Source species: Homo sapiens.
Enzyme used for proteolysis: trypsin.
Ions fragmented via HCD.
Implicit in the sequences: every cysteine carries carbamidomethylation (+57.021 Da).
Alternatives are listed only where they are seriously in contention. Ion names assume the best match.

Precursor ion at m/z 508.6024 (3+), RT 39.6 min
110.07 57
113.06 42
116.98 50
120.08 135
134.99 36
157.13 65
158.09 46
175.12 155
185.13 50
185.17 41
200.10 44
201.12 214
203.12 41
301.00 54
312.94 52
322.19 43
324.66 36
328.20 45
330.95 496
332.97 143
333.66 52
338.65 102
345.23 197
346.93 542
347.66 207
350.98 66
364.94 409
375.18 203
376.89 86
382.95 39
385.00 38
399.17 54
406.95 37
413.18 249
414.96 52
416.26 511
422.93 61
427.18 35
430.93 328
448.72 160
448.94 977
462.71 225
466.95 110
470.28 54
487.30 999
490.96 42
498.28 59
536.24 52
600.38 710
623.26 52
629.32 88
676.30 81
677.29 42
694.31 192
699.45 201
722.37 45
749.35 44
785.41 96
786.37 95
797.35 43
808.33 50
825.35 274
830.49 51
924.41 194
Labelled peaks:
y1: 175.12
y3: 345.23
y4: 416.26
y5: 487.30
y6: 600.38
y7: 699.45
y8: 830.49
b4: 536.24
b5: 623.26
b6: 694.31
b6^2: 347.66
b7: 825.35
b7^2: 413.18
b8: 924.41
b8^2: 462.71
y1-NH3: 158.09
y3-NH3: 328.20
y5-NH3: 470.28
b6-H2O: 676.30
b6-H2O^2: 338.65
b7-NH3: 808.33
a7: 797.35
int. LA-CO: 157.13
int. LA: 185.13
int. AAG: 200.10
int. HSAM: 427.18
immonium H: 110.07
immonium F: 120.08
Putative peptide: FNHHSAMVLAAGLR
ID confidence: secure
Molecular formula: C67H106N22O17S; Calculated mass: 1522.7827 Da; Explained intensity: 51%; Bonds covered: 9 of 13; Order not fixed by the main ion series: F1-H4, G12-L13